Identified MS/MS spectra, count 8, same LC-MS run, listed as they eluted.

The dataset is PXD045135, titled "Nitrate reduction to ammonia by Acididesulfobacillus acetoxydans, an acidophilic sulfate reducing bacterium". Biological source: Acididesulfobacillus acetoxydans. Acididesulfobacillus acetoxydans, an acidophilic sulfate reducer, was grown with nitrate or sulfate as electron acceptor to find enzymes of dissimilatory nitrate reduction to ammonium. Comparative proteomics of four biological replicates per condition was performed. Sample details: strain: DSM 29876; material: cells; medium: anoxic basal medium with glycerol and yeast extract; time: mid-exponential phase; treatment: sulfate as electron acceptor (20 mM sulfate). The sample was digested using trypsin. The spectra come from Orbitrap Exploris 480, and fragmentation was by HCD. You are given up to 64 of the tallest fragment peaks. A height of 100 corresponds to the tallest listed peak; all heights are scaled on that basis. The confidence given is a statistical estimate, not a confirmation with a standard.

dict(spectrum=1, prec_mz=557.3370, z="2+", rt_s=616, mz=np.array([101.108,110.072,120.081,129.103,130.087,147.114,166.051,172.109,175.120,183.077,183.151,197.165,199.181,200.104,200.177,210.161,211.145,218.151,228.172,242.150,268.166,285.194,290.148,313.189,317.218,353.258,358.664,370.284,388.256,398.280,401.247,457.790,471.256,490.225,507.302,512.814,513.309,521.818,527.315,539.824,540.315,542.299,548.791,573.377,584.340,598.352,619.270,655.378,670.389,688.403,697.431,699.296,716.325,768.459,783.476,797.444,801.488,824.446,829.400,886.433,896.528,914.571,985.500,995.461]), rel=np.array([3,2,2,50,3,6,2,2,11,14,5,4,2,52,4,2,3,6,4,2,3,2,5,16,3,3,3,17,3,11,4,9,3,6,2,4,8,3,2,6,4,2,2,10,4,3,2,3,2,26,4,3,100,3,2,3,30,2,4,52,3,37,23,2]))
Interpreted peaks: b2 at 200.104 | y1-H2O at 129.103 | y9 at 914.571 | y8 at 801.488 | y7 at 688.403 | b3 at 313.189 | b2-NH3 at 183.077 | y6 at 573.377 | y9 2+ at 457.790 | y10-NH3 2+ at 513.309 | y1 at 147.114 | y2 at 218.151 | y10-H2O 2+ at 512.814 | y8 2+ at 401.247 | b9 at 896.528 | Imm-K at 101.108 | y1-NH3 at 130.087 | y4 at 388.256 | y10 2+ at 521.818 | y3 at 317.218 | a3 at 285.194 | y7-H2O at 670.389 | a2 at 172.109 | int(QL) at 242.150 | y8-H2O at 783.476
Top candidate: AQLLDGKAVAK (prob. 0.99)
Looks chimeric with: KVGIPEAEDR, charge 2, m/z 557.30; its peaks: y1 at 175.120 | b2 at 228.172 | y2 at 290.148 | b4 at 398.280 | y4 at 490.225 | y5 at 619.270 | y6 at 716.325 | y8 at 886.433 | y9 at 985.500

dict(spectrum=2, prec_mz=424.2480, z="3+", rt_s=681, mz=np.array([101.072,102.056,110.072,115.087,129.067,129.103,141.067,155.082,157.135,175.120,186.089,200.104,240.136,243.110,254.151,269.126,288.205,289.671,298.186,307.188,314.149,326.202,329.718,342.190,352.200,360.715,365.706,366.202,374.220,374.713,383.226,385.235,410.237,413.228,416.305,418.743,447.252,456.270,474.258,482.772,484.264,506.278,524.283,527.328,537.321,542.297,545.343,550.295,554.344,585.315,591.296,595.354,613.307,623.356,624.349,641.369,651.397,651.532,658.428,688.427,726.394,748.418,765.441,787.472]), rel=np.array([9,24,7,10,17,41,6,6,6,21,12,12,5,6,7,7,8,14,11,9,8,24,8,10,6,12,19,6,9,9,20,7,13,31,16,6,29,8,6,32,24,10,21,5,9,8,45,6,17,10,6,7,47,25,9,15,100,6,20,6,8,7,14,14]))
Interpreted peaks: b6 at 613.307 | y4 at 545.343 | b4 at 413.228 | b5 at 484.264 | Imm-E at 102.056 | y1 at 175.120 | y5 at 658.428 | y3 at 416.305 | y6 at 787.472 | a6 at 585.315 | b3 at 342.190 | y5 2+ at 329.718 | y8-H2O 2+ at 456.270 | y2 at 288.205 | b7 at 726.394 | y6-H2O 2+ at 385.235 | y4-H2O at 527.328
Top candidate: RANAAEIEKLR (prob. 0.99)

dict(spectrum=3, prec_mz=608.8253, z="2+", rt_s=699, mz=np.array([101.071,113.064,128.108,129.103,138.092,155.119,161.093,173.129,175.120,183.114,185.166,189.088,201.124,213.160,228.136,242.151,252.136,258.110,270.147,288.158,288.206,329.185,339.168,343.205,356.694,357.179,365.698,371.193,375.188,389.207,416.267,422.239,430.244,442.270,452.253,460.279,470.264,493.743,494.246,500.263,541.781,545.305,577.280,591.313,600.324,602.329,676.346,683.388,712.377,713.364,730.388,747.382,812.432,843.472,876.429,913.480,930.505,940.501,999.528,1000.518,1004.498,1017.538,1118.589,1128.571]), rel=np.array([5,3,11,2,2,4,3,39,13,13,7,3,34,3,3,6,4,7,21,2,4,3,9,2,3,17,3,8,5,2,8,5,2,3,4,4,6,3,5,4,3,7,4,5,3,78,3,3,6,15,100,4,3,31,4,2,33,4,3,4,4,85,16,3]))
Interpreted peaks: y1 at 175.120 | a2 at 185.166 | b4 at 470.264 | Imm-Q at 101.071 | y9 at 1004.498 | y5 at 577.280 | b4-H2O at 452.253 | y8 at 876.429 | y7 at 747.382 | y8-CH4SO at 812.432 | b2 at 213.160 | y6 at 676.346 | y9-H2O 2+ at 493.743 | y7-CH4SO at 683.388 | a4 at 442.270 | y3 at 343.205 | y4 at 430.244
Top candidate: LVQEAVM(ox)SAPR (prob. 0.90)

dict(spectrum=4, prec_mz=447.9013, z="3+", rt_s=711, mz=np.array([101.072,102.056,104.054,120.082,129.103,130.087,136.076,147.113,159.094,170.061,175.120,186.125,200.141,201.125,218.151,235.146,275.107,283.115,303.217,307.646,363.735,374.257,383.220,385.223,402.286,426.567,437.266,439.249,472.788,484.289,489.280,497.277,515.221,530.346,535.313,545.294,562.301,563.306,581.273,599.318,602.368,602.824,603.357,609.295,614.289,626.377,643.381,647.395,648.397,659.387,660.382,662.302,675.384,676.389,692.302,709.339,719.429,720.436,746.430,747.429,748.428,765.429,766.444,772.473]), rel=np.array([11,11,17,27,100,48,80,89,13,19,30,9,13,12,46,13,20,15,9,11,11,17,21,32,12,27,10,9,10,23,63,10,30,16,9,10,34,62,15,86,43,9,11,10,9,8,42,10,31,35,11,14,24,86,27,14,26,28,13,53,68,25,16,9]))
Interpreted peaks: Imm-Y at 136.076 | y5 at 659.387 | y1 at 175.120 | Imm-M at 104.054 | y4 at 530.346 | a2 at 283.115 | y3 at 402.286 | Imm-Q at 101.072 | Imm-E at 102.056 | y8 2+ at 472.788 | y7 2+ at 437.266 | y6 at 772.473 | y2 at 303.217
Top candidate: M(ox)YSATLEQVKR (prob. 0.90)

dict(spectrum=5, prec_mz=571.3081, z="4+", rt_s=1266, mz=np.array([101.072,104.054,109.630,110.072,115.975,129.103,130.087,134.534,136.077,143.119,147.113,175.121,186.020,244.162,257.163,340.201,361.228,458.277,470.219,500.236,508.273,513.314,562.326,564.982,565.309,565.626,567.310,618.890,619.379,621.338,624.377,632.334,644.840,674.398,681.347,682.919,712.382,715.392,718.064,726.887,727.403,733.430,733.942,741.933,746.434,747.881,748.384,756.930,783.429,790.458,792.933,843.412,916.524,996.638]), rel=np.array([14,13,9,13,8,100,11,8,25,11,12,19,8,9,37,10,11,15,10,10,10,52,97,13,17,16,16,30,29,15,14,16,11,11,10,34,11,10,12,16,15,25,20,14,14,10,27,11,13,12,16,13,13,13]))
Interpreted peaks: y5 at 513.314 | y5 2+ at 257.163 | y12 2+ at 682.919 | y11 2+ at 618.890 | y13 2+ at 733.430 | y1 at 175.121 | Imm-Q at 101.072 | Imm-M at 104.054 | y14 2+ at 790.458 | y12-NH3 2+ at 674.398
Top candidate: MEKDQANTQLNRLQVPAGIR (prob. 0.90)

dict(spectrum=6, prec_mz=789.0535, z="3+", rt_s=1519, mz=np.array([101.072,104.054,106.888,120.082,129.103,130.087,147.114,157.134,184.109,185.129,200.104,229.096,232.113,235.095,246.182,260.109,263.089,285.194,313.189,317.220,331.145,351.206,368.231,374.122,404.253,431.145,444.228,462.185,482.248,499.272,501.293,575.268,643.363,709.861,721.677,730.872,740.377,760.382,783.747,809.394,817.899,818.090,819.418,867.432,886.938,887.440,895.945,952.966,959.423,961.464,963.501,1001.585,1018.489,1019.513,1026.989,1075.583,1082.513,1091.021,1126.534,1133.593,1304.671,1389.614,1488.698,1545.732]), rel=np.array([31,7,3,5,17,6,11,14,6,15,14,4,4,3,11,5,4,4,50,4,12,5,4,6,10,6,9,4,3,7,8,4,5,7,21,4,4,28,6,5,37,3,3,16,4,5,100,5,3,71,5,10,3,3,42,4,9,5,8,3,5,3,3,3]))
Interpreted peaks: y18 2+ at 895.945 | y19 2+ at 961.464 | b3 at 313.189 | y20 2+ at 1026.989 | y16 2+ at 817.899 | Imm-Q at 101.072 | y15 2+ at 760.382 | y1-H2O at 129.103 | y17 2+ at 867.432 | b2 at 185.129 | int(AQ) at 200.104 | a2 at 157.134 | int(AQM) at 331.145 | y1 at 147.114 | y2 at 246.182 | y4 at 404.253 | y10 at 1001.585 | b4 at 444.228 | y22 2+ at 1126.534 | y10 2+ at 501.293 | Imm-M at 104.054 | y14 2+ at 709.861 | y1-NH3 at 130.087 | y18-H2O 2+ M+1 at 887.440 | y13 at 1304.671 | y21 2+ at 1091.021 | int(QM) at 260.109 | y18-H2O 2+ at 886.938 | y3 at 317.220 | b5 at 575.268 | int(AQMM) at 462.185 | int(QM-CO) at 232.113 | a3 at 285.194 | int(MM) at 263.089 | int(MM-CO) at 235.095
Top candidate: IAQMMGVDTNGMDERGAALSAVK (prob. 0.99)

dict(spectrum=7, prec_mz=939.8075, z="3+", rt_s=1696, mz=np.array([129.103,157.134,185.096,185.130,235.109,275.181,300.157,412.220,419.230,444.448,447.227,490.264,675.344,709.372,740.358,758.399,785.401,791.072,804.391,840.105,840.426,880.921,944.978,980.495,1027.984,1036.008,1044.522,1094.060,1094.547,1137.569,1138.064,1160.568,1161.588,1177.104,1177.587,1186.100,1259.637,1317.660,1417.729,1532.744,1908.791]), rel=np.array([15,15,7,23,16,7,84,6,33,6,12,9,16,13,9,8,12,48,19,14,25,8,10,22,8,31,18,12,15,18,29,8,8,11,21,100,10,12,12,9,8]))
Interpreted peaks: y22 2+ at 1186.100 | b3 at 300.157 | a4 at 419.230 | y19-NH3 2+ at 1036.008 | y21 2+ M+1 at 1138.064 | b8-H2O at 840.426 | b2 at 185.130 | y18 2+ at 980.495 | y22-NH3 2+ at 1177.587 | y7 at 804.391 | y21 2+ at 1137.569 | y19 2+ at 1044.522 | y6 at 675.344 | a2 at 157.134 | y1-H2O at 129.103 | y13 2+ at 709.372 | y13 at 1417.729 | b4 at 447.227 | y20 2+ at 1094.060 | y22-H2O 2+ at 1177.104 | y17 2+ at 944.978 | y23 2+ at 1259.637 | y14 at 1532.744 | y4 at 490.264 | int(PSVQ) at 412.220
Top candidate: LADFPSVQAQEVDTGVDKIEGQSQQK (prob. 0.99)

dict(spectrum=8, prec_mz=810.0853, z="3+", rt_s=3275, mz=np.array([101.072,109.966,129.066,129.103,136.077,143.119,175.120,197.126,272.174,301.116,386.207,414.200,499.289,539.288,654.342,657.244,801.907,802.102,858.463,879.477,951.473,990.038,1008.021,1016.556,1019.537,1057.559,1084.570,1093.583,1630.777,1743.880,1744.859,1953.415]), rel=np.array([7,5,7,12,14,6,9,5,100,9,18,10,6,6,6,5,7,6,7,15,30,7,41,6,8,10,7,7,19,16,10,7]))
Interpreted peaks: y2 at 272.174 | y17 2+ at 1008.021 | y16 2+ at 951.473 | a5 at 386.207 | b5 at 414.200 | y1 at 175.120 | b4 at 301.116 | y19-NH3 2+ at 1084.570 | y13 2+ at 801.907 | b2 at 129.066 | a2 at 101.072
Top candidate: GADGILGELATQIREWTTEDPR (prob. 0.90)